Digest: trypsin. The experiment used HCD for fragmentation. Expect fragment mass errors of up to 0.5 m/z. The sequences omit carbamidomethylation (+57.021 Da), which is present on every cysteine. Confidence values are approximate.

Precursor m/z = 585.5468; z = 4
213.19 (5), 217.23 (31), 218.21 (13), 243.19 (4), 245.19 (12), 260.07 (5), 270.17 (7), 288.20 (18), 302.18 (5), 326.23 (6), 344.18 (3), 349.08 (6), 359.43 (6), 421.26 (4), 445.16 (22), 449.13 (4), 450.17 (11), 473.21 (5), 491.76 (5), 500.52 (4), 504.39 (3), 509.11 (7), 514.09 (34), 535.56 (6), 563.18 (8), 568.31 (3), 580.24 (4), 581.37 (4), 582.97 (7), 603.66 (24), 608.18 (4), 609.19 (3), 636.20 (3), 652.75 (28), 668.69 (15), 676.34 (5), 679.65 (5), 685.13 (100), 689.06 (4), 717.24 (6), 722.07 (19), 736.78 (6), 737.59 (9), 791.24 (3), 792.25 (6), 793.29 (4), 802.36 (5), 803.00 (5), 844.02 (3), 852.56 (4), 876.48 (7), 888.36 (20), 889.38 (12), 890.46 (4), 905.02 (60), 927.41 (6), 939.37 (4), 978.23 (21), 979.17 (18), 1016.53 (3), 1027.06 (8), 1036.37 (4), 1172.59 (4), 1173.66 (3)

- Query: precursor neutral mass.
  With 1.00728 as the proton mass, (m/z − 1.00728) × 4 = 2338.158 Da.

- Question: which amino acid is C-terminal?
  K (lysine).

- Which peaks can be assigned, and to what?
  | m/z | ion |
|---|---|
| 260.07 | a3 |
| 288.20 | b3 |
| 349.08 | y3 |
| 445.16 | y8^2 |
| 450.17 | y4 |
| 514.09 | b5-H2O |
| 563.18 | y5 |
| 603.66 | b11-H2O^2 or y16^3 |
| 668.69 | y12^2 |
| 676.34 | y6 |
| 685.13 | y18^3 |
| 736.78 | y13^2 |
| 791.24 | y7 |
| 802.36 | y14^2 |
| 888.36 | y8 |
| 889.38 | y8 M+1 |
| 978.23 | y17^2 |
| 1016.53 | y9 |
| 1172.59 | y11 |
| 1173.66 | y11 M+1 |

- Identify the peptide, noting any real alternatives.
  {"TGEPFGFMHYGVKPDIITMAK": "99%"}

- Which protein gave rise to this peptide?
  Uncharacterized aminotransferase YhxA (yhxA, P33189), residues 263 to 283.

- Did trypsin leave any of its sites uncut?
  None present.

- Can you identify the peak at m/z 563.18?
  For m/z 563.18, the assignment is y5: the last 5 residues (ITMAK), charge 1+.

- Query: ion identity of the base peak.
  m/z 685.13 is y18^3: the last 18 residues (PFGFMHYGVKPDIITMAK), charge 3+.